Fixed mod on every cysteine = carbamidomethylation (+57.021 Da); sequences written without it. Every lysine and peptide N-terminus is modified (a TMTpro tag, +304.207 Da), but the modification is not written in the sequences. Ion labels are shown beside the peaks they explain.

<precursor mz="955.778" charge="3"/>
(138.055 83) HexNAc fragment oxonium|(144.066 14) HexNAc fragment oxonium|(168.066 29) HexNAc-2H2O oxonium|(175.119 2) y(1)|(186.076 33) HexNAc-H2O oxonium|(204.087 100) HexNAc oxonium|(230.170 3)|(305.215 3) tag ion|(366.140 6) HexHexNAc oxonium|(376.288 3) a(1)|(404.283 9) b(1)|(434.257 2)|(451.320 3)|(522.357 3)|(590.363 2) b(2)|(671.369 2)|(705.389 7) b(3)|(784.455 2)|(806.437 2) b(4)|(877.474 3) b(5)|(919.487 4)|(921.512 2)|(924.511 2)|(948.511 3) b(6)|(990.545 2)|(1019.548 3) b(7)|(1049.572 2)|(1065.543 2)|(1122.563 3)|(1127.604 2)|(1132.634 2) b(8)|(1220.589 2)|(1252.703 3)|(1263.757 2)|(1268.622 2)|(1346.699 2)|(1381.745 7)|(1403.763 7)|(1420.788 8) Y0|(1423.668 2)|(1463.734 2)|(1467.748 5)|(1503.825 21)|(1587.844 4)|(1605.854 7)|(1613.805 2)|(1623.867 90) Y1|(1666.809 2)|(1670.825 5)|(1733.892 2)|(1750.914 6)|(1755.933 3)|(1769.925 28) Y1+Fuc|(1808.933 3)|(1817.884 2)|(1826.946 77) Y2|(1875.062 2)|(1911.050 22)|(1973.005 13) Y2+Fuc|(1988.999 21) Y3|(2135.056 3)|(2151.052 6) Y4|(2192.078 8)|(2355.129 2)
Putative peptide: VWDTAAALN[+1444.5339]R
Confidence: 90%
PTMs: an N-glycan of composition HexNAc4Hex3Fuc1 on N9
Share of listed intensity explained: 77%
Bonds covered: 9 of 9
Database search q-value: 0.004
From protein: Protein tweety homolog (Ttyh3, A0A0G2K0W3)
Measured neutral mass: 2864.312 Da
Order not fixed by the main ion series: none

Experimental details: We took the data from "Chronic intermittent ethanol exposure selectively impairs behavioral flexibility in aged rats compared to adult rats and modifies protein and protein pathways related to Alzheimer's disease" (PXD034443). The sample was taken from Rattus norvegicus. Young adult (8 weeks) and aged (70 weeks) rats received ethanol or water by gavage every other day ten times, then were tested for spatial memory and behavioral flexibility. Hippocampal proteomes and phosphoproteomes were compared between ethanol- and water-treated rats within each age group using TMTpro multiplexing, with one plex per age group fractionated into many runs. Recorded for this sample: material: hippocampus; time: young adult (8 weeks old at start); tmt mix: ethanol gavage and water gavage rats; fraction: 3. Protease used: trypsin. MS/MS acquired on Q Exactive HF.